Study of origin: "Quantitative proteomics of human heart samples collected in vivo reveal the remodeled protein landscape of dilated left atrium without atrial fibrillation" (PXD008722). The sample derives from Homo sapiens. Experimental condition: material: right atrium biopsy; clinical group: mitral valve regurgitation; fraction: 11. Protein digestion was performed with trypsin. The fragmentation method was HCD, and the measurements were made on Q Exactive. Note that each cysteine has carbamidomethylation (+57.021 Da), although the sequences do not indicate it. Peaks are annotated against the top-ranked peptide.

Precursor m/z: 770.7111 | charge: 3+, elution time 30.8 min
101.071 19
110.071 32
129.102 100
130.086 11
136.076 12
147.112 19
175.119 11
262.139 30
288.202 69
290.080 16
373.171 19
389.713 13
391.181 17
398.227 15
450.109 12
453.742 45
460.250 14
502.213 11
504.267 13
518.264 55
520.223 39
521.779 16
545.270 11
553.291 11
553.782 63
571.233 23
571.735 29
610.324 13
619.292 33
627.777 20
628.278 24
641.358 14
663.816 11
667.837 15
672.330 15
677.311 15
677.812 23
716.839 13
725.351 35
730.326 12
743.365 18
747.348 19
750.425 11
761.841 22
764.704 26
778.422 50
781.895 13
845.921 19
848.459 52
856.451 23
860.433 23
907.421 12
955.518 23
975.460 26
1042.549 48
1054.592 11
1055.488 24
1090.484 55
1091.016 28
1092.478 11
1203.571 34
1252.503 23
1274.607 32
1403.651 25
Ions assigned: {"147.112": "y1 +K", "262.139": "y2 +D", "391.181": "y3 +E", "520.223": "y4 +E", "641.358": "b6", "778.422": "b7 +H", "389.713": "b7(2+)", "453.742": "b8(2+) +Q", "860.433": "b15(2+)", "129.102": "y1-H2O", "130.086": "y1-NH3", "373.171": "y3-H2O", "502.213": "y4-H2O", "553.291": "b5-NH3", "750.425": "a7", "764.704": "precursor-H2O(3+)", "101.071": "imm Q", "110.071": "imm H"}
Rank 1: KALQEAHQQTLDDLQAEEDK (fairly high, 90%)
PTMs: none | Molecular formula: C96H156N28O38 | Calculated monoisotopic mass: 2309.1135 Da | Matched intensity: 31% | Measured neutral mass: 2309.111 Da